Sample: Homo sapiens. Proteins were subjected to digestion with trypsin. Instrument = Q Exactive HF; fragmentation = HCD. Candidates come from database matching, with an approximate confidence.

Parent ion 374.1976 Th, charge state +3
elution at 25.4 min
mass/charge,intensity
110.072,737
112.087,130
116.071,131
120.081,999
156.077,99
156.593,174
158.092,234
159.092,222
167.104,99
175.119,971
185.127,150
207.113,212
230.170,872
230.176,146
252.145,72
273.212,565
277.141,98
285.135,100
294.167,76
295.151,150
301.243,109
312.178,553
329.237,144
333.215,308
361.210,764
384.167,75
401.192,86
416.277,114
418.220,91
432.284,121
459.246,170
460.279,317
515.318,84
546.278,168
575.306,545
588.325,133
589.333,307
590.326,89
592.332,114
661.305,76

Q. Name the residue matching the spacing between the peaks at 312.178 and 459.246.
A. The spacing of 147.068 matches phenylalanine (F), whose residue mass is 147.068.

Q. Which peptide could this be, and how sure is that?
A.
- [TMT6plex]-MVDSFHR: 99%

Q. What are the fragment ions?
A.
- 110.072: immonium H
- 112.087: immonium R-NH3
- 120.081: immonium F
- 156.593: y2++
- 158.092: y1-NH3
- 175.119: y1
- 230.170: whole tag
- 285.135: int FH
- 294.167: y2-H2O
- 295.151: y2-NH3
- 312.178: y2
- 333.215: a1
- 361.210: b1
- 432.284: a2
- 459.246: y3
- 460.279: b2
- 546.278: y4
- 575.306: b3
- 661.305: y5

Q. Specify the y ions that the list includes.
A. y1, y2, y3, y4 and y5.

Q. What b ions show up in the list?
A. b1, b2 and b3.

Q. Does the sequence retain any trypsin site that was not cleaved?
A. None present.

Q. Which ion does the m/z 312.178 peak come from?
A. m/z 312.178 is labelled y2, which refers to the last 2 residues (HR), charge 1+.